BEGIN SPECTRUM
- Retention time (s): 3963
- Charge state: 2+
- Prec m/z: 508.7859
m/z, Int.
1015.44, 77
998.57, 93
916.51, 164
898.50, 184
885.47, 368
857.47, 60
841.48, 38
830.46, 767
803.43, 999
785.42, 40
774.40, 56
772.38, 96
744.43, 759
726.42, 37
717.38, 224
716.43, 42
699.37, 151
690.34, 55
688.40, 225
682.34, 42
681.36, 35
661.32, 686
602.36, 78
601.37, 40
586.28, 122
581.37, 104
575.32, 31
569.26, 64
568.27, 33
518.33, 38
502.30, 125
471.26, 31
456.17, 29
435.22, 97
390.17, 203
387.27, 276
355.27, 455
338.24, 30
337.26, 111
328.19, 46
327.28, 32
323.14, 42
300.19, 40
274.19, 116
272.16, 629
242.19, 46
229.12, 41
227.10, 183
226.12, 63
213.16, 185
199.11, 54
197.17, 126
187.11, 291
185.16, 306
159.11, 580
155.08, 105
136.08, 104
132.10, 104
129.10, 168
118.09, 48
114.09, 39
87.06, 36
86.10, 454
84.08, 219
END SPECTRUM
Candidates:
1) SVLDDNKLL (near certain)
PTMs: none | Calculated monoisotopic mass: 1015.5550 Da | Mass error: +2.2 ppm | Matched intensity: 36% | Bond coverage: 5 of 8 | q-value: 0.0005 | From protein: Cytoplasmic dynein 1 heavy chain 1 (DYNC1H1, Q14204) | Location: 2317-2325 | Taxon: Homo sapiens | Residues whose order the peaks leave open: S1-V2, D5-K7
Peaks accounted for: y1 +L = 132.10 | y5 = 602.36 | y6 +D = 717.38 | y7 +L = 830.46 | b2 +SV = 187.11 | b3 +L = 300.19 | b7 = 772.38 | b8 +L = 885.47 | y1-H2O = 114.09 | y3-H2O = 355.27 | y6-H2O = 699.37 | a2 = 159.11 | a8 = 857.47 | int(VLD) = 328.19 | int(DNKL) = 471.26 | immonium K-NH3 = 84.08 | immonium L/I = 86.10 | immonium N = 87.06

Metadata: Taxon: Homo sapiens. Experimental condition: run type: fraction series; strain: SK-N-MC expressing HLA-A*02:01; material: cells; health: Ewing sarcoma; treatment: untreated; extract: HLA class I peptides (bb7.2 immunoprecipitation); fraction: 2. Keep in mind that nobody digested this sample with a protease before measuring it. What were the spectra measured on? Orbitrap Fusion.